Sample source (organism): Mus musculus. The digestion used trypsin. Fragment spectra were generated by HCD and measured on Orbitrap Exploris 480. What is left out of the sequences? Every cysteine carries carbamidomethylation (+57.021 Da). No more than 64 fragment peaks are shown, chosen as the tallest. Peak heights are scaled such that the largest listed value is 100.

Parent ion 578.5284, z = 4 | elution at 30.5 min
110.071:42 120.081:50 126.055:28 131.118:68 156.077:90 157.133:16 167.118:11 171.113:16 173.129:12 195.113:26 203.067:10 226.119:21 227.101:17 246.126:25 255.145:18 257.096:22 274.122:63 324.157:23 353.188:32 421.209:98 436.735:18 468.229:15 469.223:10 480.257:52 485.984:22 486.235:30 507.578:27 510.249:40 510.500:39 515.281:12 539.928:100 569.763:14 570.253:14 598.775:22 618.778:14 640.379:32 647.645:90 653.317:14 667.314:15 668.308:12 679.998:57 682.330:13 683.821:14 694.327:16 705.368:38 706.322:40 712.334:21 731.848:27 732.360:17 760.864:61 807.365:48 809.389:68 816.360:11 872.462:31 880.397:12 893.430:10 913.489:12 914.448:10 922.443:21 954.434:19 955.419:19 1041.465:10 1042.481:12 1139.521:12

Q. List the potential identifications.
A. LCPPPEPPGGLCHGHPQPQVH (prob. 0.99)

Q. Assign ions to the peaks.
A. 110.071 Imm-H | 156.077 y1 | 167.118 internal-PP-CO | 171.113 internal-GL | 195.113 internal-PP | 226.119 internal-PQ | 227.101 internal-PE | 246.126 a2 | 255.145 y2 | 274.122 b2 | 324.157 internal-PPE | 353.188 y6^2+ | 421.209 internal-PPPE | 468.229 b4 | 480.257 y4 | 485.984 y18^4+ | 486.235 y18^4+ isotope | 507.578 y14^3+ | 510.249 y9-NH3^2+ | 539.928 y15^3+ | 598.775 y10^2+ | 647.645 y18^3+ | 679.998 y19^3+ | 683.821 y12^2+ | 694.327 b6 | 705.368 y6 | 712.334 y13^2+ | 760.864 y14^2+ | 809.389 y15^2+ | 922.443 y17^2+